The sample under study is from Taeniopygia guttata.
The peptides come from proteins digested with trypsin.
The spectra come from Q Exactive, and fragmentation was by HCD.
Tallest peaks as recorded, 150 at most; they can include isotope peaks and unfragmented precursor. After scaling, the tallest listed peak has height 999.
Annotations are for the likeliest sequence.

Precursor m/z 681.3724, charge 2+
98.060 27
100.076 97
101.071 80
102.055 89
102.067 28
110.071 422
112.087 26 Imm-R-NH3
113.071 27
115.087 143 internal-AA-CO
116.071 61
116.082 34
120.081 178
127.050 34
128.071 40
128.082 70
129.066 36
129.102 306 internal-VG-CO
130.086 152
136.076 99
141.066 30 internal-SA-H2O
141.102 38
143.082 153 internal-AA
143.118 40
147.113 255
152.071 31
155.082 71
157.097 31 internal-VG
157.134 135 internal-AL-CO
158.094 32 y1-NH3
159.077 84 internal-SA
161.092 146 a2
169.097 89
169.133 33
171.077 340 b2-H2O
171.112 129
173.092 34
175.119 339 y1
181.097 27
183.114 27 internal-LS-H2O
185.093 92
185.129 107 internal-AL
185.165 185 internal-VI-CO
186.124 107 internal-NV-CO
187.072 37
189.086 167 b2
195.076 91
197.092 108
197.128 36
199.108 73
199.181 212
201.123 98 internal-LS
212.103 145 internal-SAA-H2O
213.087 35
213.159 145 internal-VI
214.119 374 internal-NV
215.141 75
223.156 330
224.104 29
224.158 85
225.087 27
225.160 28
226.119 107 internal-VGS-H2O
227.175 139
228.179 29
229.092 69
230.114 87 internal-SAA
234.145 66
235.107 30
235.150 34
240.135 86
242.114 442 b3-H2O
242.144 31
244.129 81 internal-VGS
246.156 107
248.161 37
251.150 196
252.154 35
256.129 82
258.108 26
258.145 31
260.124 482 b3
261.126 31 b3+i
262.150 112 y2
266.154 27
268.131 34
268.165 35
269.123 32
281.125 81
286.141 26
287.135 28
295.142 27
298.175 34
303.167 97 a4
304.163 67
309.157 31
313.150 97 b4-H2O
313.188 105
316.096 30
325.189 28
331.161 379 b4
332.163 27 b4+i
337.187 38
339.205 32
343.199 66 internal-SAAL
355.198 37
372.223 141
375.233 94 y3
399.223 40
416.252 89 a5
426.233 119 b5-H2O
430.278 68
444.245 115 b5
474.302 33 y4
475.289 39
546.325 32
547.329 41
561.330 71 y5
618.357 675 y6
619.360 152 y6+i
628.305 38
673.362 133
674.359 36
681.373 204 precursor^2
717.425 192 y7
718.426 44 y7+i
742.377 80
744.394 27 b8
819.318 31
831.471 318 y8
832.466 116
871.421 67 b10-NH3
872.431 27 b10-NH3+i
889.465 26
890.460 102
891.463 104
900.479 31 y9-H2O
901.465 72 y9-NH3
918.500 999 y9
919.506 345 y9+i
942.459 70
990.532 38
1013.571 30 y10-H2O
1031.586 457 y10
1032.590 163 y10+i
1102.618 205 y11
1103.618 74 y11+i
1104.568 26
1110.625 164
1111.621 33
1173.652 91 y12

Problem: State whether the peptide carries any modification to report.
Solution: No, nothing to report.

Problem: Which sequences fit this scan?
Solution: TSAALSNVGSVISR
Confidence: secure, 99%